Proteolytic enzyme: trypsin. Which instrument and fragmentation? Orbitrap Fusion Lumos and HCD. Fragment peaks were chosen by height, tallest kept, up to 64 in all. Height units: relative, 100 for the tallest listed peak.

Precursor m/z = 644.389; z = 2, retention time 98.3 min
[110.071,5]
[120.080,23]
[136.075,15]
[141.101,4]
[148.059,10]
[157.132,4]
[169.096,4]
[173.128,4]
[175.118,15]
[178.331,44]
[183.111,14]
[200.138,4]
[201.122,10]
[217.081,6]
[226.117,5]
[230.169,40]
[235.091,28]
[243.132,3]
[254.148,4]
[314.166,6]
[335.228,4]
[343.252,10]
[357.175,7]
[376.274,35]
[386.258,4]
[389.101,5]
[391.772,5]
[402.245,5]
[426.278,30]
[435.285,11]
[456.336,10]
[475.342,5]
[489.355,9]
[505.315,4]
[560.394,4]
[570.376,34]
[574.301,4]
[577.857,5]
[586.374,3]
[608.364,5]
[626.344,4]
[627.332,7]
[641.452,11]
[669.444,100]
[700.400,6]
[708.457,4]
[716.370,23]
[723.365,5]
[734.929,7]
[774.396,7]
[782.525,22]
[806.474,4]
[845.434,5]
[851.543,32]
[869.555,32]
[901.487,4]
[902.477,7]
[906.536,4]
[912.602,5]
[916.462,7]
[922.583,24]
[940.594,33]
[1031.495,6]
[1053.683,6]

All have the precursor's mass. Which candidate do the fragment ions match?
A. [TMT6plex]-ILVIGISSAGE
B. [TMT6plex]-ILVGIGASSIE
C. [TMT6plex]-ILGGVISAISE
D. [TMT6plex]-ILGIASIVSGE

Final answer: C, [TMT6plex]-ILGGVISAISE. Ion matches (b and y): 3 for A, 5 for B, 10 for C and 3 for D.

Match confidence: very high
Peak identities: 148.06: y1, 173.13: internal-IS-CO, 183.11: internal-IS-H2O, 201.12: internal-IS, 217.08: y2-H2O, 230.17: whole tag, 235.09: y2, 343.25: b1, 456.34: b2, 570.38: b4, 641.45: a5, 669.44: b5, 782.53: b6, 851.54: b7-H2O, 869.56: b7, 912.60: a8, 922.58: b8-H2O, 940.59: b8, 1053.68: b9